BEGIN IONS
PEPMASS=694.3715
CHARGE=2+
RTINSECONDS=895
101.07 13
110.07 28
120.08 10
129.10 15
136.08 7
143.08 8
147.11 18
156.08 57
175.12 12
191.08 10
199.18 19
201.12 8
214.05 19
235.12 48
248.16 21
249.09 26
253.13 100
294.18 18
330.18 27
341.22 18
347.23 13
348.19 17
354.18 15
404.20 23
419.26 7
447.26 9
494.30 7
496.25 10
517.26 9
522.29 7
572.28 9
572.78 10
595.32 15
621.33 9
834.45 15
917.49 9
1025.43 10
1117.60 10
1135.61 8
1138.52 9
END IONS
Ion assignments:
y1	156.08
y2	253.13
y3	354.18
y9++	517.26
b5	621.33
b7	834.45
b10	1135.61
y2-H2O	235.12
y10-H2O++	572.28
y10-NH3++	572.78
b8-H2O	917.49
b10-H2O	1117.60
a2	199.18
internal-VT	201.12
imm Q	101.07
imm H	110.07
Matches:
1. LIQHENVTVTPH 99%
Calculated monoisotopic mass: 1386.7256 Da
Intensity explained: 52%
Backbone bonds with an ion: 6 of 11
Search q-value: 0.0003
Protein: D-3-phosphoglycerate dehydrogenase 2, chloroplastic (PGDH2, O04130)
Residues: 349-360
Organism: Arabidopsis thaliana
Observed mass: 1386.728 Da
Termini: one end was not made by the enzyme

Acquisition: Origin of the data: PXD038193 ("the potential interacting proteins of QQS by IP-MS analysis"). Sample origin: Arabidopsis thaliana. Recorded for this sample: material: anthers; time: flower stage 12-15; genotype: wild type; extract: anti-FLAG immunoprecipitation. Proteolysis was carried out with trypsin. Fragment spectra were generated by HCD and measured on LTQ.